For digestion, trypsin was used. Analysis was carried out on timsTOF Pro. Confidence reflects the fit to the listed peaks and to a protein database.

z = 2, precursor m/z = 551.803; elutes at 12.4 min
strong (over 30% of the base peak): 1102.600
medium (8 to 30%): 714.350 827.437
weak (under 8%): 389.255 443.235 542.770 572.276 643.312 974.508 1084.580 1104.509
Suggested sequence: [Gln->pyro-Glu]-QFALEAALTR
Posterior probability: 90%
PTMs: cyclisation to pyroglutamate on the N-terminus; Chemical formula: C50H79N13O15; Calculated monoisotopic mass: 1101.5819 Da; Share of listed intensity explained: 92%; Neutral mass: 1101.591 Da
Matched peaks: y3 = 389.26, b4 = 443.24, b5 = 572.28, b6 = 643.31, b7 = 714.35, b8 = 827.44, precursor = 1102.60